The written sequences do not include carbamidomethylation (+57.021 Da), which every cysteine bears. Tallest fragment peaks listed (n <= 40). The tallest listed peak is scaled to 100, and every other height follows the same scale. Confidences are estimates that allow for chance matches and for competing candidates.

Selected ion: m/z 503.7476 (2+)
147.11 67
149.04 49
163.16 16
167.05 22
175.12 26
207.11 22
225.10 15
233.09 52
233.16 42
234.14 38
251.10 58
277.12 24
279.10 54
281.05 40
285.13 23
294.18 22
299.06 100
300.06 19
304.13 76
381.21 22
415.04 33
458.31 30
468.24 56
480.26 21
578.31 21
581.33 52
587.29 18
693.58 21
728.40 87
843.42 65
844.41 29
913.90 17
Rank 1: YDFLSSFK
How sure: confident
Mods: none
Calculated monoisotopic mass: 1005.4807 Da
Bonds covered: 7 of 7
Measured neutral mass: 1005.481 Da
Specificity: one end was not made by the enzyme
Residues the ladder does not order: none
Matched peaks: 147.11: y1, 251.10: a2, 279.10: b2, 294.18: y2, 381.21: y3, 468.24: y4, 581.33: y5, 728.40: y6, 843.42: y7

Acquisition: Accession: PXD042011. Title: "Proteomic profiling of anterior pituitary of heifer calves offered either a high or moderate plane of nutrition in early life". This one is from Bos taurus. Experimental condition: material: anterior pituitary; treatment: high plane of nutrition; time: 21 weeks of age. The protein sample was treated with trypsin for digestion. The instrument in this experiment was Q Exactive HF; ions were fragmented by HCD.